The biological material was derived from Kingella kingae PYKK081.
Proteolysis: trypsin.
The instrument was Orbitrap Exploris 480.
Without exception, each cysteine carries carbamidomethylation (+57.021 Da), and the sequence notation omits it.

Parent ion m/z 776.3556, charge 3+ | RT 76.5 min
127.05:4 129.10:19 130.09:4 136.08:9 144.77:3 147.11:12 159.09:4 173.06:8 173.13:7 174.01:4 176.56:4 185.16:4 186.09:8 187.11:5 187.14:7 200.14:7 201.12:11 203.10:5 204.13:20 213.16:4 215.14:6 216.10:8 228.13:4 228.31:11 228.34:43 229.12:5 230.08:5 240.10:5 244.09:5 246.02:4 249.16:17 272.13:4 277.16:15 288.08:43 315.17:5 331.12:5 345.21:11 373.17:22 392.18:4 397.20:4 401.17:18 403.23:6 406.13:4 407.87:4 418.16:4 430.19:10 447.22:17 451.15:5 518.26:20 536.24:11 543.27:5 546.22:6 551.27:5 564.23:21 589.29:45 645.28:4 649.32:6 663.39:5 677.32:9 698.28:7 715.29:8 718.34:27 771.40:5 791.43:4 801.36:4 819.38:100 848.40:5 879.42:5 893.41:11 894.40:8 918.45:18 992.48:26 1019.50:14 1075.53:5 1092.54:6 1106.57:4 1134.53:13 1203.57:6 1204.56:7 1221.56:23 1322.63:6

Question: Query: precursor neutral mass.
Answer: Take the m/z, subtract 1.00728, multiply what remains by 3, and you get 2326.045 Da.

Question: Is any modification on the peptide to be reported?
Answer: None.

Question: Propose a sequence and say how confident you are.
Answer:
1) GDDIYIVDNTSDTVTEAANEGK - 0.99

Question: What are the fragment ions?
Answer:
mz,ion
147.11,y1+ +K
204.13,y2+ +G
447.22,y4+ +NE
518.26,y5+ +A
589.29,y6+ +A
718.34,y7+ +E
819.38,y8+ +T
918.45,y9+ +V
1019.50,y10+ +T
1134.53,y11+ +D
1221.56,y12+ +S
173.06,b2+ +GD
288.08,b3+ +D
401.17,b4+ +I
564.23,b5+ +Y
677.32,b6+ +I
129.10,y1-H2O+
130.09,y1-NH3+
187.11,y2-NH3+
315.17,y3-H2O+
430.19,y4-NH3+
546.22,b5-H2O+
373.17,a4+
536.24,a5+
649.32,a6+
173.13,internal-TV-CO
185.16,internal-IV-CO
186.09,internal-AN
201.12,internal-TV
213.16,internal-IV
216.10,internal-NT
229.12,internal-DI
230.08,internal-DN
244.09,internal-NE
249.16,internal-IY-CO
272.13,internal-EAA
277.16,internal-IY
331.12,internal-DNT
392.18,internal-DIY
418.16,internal-DNTS
136.08,immonium Y

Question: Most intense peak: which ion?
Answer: What appears at m/z 819.38 is y8+, namely the last 8 residues (TEAANEGK), charge 1+.